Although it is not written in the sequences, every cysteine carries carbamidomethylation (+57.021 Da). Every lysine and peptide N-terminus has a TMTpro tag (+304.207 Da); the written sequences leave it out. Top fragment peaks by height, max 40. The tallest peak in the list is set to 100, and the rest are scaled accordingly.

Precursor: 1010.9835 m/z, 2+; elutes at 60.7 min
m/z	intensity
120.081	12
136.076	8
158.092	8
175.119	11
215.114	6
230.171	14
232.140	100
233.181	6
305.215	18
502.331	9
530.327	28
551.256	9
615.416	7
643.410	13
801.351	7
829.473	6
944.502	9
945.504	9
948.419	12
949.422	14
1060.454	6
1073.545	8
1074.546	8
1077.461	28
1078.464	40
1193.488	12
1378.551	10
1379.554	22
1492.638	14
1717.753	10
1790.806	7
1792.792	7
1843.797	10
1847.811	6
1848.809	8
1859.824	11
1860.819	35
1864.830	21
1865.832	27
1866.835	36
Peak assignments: {"y1 +R": 175.119, "y2 +G": 232.140, "y5 +GFD": 551.256, "y7 +SY": 801.351, "y8 +F": 948.419, "y9 +E": 1077.461, "y12 +GED": 1378.551, "b2 +PQ": 530.327, "b3 +L": 643.410, "b5 +GE": 829.473, "b6 +D": 944.502, "b7 +E": 1073.545, "y1-17": 158.092, "y2-17": 215.114, "a2": 502.331, "a3": 615.416, "immonium F": 120.081, "immonium Y": 136.076, "intact tag": 305.215, "b6 M+1": 945.504, "b7 M+1": 1074.546}
Leading candidate: PQLGEDEFSYGFDGR
Probability: 0.99
Monoisotopic mass: 2019.9499 Da | Mass error: +1.3 ppm | Matched intensity: 52% | Bond coverage: 9 of 14 | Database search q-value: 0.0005 | Stretches of unproven order: P1-Q2, G4-E5, S9-Y10, G11-D13

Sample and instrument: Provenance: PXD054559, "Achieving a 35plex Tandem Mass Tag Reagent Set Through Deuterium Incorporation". Origin (species): Homo sapiens. Sample details: material: cells. Digestion enzyme: trypsin. The spectra were recorded with HCD fragmentation.